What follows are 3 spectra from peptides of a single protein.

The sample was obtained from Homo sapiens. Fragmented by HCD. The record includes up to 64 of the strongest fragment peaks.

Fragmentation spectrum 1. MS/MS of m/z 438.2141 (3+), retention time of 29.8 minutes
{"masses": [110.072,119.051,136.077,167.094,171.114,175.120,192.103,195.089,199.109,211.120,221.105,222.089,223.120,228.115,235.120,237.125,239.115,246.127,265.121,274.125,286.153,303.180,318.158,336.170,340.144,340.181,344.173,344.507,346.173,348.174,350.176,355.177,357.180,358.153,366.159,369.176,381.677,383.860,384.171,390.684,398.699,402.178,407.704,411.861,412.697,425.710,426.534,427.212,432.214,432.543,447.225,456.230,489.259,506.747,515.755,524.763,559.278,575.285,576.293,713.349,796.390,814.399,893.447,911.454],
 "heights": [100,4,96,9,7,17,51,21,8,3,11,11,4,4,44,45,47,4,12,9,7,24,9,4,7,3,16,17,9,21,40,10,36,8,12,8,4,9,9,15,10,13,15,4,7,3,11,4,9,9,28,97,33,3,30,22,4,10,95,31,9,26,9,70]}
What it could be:
#1 YTHPTHSWQR (0.99)
Marked peaks:
175.12	y1 +R
303.18	y2 +Q
489.26	y3 +W
576.29	y4 +S
713.35	y5 +H
357.18	y5^2
814.40	y6 +T
407.70	y6^2
911.45	y7 +P
456.23	y7^2
524.76	y8^2 +H
350.18	y8^3
575.29	y9^2 +T
383.86	y9^3
265.12	b2 +YT
402.18	b3 +H
369.18	b6^2 +PTH
286.15	y2-NH3
348.17	y5-H2O^2
796.39	y6-H2O
398.70	y6-H2O^2
893.45	y7-H2O
447.23	y7-H2O^2
515.76	y8-H2O^2
384.17	b3-H2O
237.13	a2
432.21	precursor-H2O^3
432.54	precursor-NH3^3
171.11	internal PT-CO
199.11	internal PT
211.12	internal TH-CO
221.11	internal TH-H2O
235.12	internal HP
239.12	internal TH
318.16	internal THP-H2O
336.17	internal THP
110.07	Imm-H
136.08	Imm-Y

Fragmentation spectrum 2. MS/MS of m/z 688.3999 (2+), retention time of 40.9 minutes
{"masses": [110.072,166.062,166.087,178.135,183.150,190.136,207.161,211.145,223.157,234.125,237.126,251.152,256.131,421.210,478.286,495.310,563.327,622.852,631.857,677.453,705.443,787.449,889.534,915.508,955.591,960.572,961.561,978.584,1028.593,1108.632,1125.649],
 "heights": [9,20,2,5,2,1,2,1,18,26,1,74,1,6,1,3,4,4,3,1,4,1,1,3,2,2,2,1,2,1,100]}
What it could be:
#1 LHPIQRPIPSAF (0.99)
Marked peaks:
166.09	y1 +F
237.13	y2 +A
421.21	y4 +PS
787.45	y7 +RPI
915.51	y8 +Q
1028.59	y9 +I
1125.65	y10 +P
563.33	y10^2
631.86	y11^2 +H
251.15	b2 +LH
955.59	b8
622.85	y11-H2O^2
223.16	a2
183.15	internal PI-CO
211.15	internal PI
256.13	internal PSA
495.31	internal PIQR
705.44	internal PIQRPI
110.07	Imm-H

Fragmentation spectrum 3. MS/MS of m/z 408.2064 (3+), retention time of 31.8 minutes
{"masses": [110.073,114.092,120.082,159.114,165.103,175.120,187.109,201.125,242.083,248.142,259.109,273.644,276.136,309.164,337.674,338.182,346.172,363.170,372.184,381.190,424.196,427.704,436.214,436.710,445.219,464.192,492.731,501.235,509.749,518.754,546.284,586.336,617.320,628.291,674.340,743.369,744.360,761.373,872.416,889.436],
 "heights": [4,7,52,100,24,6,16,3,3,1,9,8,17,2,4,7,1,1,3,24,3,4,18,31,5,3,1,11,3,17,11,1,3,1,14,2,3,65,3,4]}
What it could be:
#1 SVFQSGAHAYR (0.99)
Marked peaks:
175.12	y1 +R
338.18	y2 +Y
546.28	y4 +HA
273.64	y4^2
617.32	y5 +A
309.16	y5^2
674.34	y6 +G
337.67	y6^2
761.37	y7 +S
381.19	y7^2
889.44	y8 +Q
445.22	y8^2
518.75	y9^2 +F
346.17	y9^3
187.11	b2 +SV
743.37	y7-H2O
372.18	y7-H2O^2
872.42	y8-NH3
436.21	y8-H2O^2
436.71	y8-NH3^2
509.75	y9-H2O^2
159.11	a2
248.14	internal FQ-CO
276.14	internal FQ
363.17	internal FQS
110.07	Imm-H
120.08	Imm-F

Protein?
Sialidase-2 (NEU2, Q9Y3R4).

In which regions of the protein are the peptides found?
SVFQSGAHAYR (11-21), LHPIQRPIPSAF (184-195), YTHPTHSWQR (295-304).

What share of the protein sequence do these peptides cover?
33 of 380 residues, which is 9%.